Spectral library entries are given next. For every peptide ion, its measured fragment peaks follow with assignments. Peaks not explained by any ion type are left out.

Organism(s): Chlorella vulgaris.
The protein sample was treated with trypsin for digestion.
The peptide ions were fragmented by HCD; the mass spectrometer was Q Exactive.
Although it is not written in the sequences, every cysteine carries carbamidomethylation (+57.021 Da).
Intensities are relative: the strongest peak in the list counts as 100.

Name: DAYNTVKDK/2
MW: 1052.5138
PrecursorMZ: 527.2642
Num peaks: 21
129.1024 76 y1-H2O
130.0865 30 y1-NH3
136.0758 100 Y immonium
147.1128 32 y1
159.0765 63 a2
169.0609 6 b2-H2O
187.0717 25 b2
198.0879 6 internal-NT-H2O
216.0979 10 internal-NT
244.1297 3 y2-H2O
262.1395 13 y2
278.1136 7 internal-YN
297.1560 6 internal-NTV-H2O
315.1677 6 internal-NTV
372.2236 6 y3-H2O
390.2346 16 y3
434.2325 6 y7^2
489.3035 8 y4
590.3549 11 y5
704.3937 19 y6
867.4590 12 y7
Conf.: high, 99%

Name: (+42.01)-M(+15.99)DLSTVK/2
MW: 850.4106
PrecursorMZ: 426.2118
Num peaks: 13
129.1023 100 y1-H2O
130.0864 54 y1-NH3
147.1127 70 y1
162.0580 21 a1
190.0532 98 b1
241.0813 11 b2-CH4SO
246.1812 23 y2
305.0803 10 b2
347.2298 14 y3
394.2141 21 prec-CH4SO^2
434.2619 26 y4
547.3459 18 y5
662.3723 70 y6
Conf.: high, 99%

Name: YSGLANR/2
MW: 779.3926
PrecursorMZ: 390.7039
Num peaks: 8
112.0873 5 R-NH3 immonium
136.0758 100 Y immonium
158.0928 9 y1-NH3
175.1190 14 y1
223.1077 23 a2
360.1995 13 y3
530.3052 33 y5
617.3368 36 y6
Conf.: fairly high, 95%

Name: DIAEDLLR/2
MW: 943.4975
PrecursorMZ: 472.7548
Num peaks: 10
102.0551 7 E immonium
175.1189 24 y1
201.1231 100 a2
229.1177 17 b2
271.1755 5 y2-NH3
316.1160 7 internal-AED
401.2860 14 y3
516.3132 12 y4
645.3549 13 y5
716.3928 60 y6
Conf.: high, 99%